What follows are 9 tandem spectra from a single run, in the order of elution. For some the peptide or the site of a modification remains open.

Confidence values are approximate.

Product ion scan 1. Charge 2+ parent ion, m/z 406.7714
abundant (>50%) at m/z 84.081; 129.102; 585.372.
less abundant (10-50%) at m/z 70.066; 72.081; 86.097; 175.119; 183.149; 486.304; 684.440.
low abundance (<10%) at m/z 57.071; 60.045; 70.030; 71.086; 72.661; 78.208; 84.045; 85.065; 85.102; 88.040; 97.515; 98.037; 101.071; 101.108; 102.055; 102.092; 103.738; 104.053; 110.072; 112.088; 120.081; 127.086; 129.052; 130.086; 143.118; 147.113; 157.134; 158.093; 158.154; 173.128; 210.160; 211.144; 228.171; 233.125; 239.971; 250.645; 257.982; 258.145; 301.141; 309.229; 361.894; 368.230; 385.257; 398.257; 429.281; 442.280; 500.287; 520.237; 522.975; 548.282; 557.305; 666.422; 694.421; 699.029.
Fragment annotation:
mz,ion
84.081,immonium K-NH3
585.372,y5
86.097,immonium L/I
684.440,y6
72.081,immonium V
70.066,immonium P
486.304,y4
175.119,y1
398.257,p-NH3++
101.108,a1
211.144,b2-NH3
385.257,y3
228.171,b2
368.230,y3-NH3
210.160,b2-H2O
112.088,immonium R-NH3
158.093,y1-NH3
309.229,b3-H2O
Ranking: {"KVVTPLR": "fairly confident"}

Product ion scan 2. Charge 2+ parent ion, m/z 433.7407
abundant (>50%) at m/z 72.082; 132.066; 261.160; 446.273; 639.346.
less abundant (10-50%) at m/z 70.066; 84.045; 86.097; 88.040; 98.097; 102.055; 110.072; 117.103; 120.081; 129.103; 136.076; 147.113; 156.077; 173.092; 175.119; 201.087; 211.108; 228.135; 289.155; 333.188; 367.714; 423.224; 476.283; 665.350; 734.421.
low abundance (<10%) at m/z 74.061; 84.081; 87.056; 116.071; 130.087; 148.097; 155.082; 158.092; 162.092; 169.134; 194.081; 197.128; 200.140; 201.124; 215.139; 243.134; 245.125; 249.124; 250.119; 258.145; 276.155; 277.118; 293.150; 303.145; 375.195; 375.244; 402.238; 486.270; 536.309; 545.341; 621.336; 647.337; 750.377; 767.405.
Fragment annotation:
mz,ion
72.082,immonium V
639.346,y5
86.097,immonium L/I
228.135,b2
136.076,immonium Y
175.119,y1
476.283,y4
211.108,b2-NH3
84.045,immonium Q-NH3
750.377,y6-NH3
767.405,y6
158.092,y1-NH3
74.061,immonium T
200.140,a2
621.336,y5-H2O
245.125,y2-NH3
Ranking: {"VQYTLSR": "leaning"}

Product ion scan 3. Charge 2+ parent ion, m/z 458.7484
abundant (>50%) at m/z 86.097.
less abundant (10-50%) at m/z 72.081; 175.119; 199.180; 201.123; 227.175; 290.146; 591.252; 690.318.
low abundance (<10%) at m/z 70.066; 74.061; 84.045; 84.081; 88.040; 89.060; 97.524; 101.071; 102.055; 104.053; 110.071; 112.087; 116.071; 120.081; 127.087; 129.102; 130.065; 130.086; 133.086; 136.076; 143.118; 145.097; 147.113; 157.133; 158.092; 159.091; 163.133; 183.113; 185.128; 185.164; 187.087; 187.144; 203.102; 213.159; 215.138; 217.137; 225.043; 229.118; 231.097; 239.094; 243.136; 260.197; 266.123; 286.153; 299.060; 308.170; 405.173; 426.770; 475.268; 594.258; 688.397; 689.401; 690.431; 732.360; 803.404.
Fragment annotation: no ion series assigned
Ranking: no reliable match

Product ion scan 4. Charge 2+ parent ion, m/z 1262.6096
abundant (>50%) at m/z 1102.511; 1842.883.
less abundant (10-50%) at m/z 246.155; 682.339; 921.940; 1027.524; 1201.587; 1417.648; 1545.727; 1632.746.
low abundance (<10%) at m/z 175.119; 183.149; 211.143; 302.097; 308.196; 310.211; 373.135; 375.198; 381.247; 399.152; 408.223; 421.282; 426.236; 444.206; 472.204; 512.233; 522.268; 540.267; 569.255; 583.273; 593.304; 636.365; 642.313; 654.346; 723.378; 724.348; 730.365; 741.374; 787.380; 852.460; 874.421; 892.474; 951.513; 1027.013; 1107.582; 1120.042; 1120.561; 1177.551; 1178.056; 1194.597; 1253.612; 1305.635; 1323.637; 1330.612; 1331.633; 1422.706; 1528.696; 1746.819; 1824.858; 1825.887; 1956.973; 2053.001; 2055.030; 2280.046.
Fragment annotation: no ion series assigned
Ranking: none found

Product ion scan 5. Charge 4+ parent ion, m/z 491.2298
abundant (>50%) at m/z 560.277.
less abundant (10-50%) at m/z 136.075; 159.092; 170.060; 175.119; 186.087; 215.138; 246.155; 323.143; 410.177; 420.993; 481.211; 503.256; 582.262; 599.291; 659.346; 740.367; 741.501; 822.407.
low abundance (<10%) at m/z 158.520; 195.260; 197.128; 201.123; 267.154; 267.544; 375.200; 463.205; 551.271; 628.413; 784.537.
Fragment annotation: no ion series assigned
Ranking: unknown

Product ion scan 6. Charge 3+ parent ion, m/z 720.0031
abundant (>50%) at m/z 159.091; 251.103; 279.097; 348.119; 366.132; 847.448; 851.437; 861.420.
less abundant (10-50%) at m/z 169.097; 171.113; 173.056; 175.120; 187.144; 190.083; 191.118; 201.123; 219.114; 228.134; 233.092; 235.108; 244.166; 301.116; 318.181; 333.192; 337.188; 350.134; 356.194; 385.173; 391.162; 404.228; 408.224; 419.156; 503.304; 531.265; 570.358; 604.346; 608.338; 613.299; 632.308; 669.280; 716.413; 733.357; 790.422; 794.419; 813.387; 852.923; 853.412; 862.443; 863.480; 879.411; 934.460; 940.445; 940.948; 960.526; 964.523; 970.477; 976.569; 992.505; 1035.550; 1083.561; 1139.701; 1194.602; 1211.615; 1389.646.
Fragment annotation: no ion series assigned
Ranking: no reliable match

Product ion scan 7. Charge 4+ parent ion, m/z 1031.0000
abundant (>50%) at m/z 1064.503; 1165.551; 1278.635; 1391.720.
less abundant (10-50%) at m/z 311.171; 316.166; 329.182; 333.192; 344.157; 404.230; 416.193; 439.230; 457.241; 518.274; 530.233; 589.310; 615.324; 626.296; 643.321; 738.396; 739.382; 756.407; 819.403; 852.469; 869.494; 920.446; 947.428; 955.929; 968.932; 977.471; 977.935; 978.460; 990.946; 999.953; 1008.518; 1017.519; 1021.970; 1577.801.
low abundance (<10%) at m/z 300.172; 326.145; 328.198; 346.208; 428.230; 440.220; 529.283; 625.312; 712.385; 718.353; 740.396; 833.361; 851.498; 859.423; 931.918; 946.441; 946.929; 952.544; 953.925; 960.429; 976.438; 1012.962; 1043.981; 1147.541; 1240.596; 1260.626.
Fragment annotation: no ion series assigned
Ranking: not identified

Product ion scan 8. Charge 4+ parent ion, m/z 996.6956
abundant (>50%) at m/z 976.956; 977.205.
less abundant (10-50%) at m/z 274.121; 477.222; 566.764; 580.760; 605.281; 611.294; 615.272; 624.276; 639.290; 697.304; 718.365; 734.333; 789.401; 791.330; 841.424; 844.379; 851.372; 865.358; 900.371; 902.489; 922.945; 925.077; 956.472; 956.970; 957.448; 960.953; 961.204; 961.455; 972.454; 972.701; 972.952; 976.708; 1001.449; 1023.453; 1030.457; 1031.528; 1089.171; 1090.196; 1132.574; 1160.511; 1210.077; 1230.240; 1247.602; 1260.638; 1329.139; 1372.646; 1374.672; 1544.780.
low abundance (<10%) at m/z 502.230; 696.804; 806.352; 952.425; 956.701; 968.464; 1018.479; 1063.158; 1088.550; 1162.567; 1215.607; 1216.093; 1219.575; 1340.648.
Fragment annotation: no ion series assigned
Ranking: not identified

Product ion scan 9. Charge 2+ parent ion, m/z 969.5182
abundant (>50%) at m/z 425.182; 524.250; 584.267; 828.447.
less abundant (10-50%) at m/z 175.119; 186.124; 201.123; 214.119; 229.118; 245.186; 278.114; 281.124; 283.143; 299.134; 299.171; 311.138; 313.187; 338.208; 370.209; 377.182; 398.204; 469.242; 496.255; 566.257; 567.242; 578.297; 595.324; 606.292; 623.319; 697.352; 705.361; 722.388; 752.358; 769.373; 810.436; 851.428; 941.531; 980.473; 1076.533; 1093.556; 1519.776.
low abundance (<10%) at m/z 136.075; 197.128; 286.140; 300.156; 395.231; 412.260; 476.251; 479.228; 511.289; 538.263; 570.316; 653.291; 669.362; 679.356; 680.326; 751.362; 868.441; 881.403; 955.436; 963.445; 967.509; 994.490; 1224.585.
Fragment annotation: no ion series assigned
Ranking: none found

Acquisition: Biological source: Arabidopsis thaliana. Experimental condition: material: seedlings; time: 8 days growth, 6 h biotin labelling; medium: liquid medium; extract: streptavidin-purified biotinylated proteins, on-bead trypsin digest. Protein digestion was performed with trypsin. The mass spectrometer used for acquisition was Q Exactive Plus.